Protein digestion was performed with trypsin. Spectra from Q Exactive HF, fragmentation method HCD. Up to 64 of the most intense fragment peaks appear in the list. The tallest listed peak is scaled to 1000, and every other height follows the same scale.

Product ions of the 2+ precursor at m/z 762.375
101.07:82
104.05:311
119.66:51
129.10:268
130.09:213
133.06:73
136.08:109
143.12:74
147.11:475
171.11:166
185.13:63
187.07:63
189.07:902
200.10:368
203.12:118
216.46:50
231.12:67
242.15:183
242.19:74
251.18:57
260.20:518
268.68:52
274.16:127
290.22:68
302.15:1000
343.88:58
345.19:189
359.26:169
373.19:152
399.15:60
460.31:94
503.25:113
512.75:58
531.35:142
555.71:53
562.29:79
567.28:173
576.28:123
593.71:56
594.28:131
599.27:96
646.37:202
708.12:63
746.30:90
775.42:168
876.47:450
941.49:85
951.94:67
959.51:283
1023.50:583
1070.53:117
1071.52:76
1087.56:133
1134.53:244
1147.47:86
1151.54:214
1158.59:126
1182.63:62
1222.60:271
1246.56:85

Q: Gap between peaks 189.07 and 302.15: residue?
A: They sit 113.08 apart, and that matches leucine or isoleucine (L/I) (residue mass 113.08).

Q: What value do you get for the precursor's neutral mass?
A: Evaluating 2 × (m/z − 1.00728) gives 1522.735 Da.

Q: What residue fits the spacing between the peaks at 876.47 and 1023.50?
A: Observed difference: 147.03. Matching residue: methionine (M) with oxidation. Residue mass: 147.04.

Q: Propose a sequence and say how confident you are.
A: MGLAQM(+15.99)TEDATVIK
Assignment confidence: 99%

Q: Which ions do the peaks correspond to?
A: y1 at 147.11 | y2 at 260.20 | y3 at 359.26 | y4 at 460.31 | y5 at 531.35 | y6 at 646.37 | y7 at 775.42 | y8 at 876.47 | y9 at 1023.50 | y10^2 at 576.28 | y11 at 1222.60 | b2 at 189.07 | b3 at 302.15 | b4 at 373.19 | y1-H2O at 129.10 | y1-NH3 at 130.09 | y2-H2O at 242.19 | y9-CH4SO at 959.51 | y9-H2O^2 at 503.25 | y10-CH4SO at 1087.56 | y10-NH3 at 1134.53 | y10-H2O^2 at 567.28 | y11-CH4SO at 1158.59 | b11-H2O at 1147.47 | a3 at 274.16 | a4 at 345.19 | int. GL-CO at 143.12 | int. GL at 171.11 | int. LA at 185.13 | int. DA at 187.07 | int. AQ at 200.10 | int. GLA at 242.15 | immonium Q at 101.07 | immonium M at 104.05

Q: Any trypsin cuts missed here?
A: Zero missed sites.

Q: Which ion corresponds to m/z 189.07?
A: At m/z 189.07 the ion is b2, which denotes the first 2 residues (MG), charge 1+.

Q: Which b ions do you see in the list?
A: b2, b3 and b4.

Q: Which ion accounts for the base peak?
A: The ion observed at m/z 302.15 is b3. It represents the first 3 residues (MGL), charge 1+.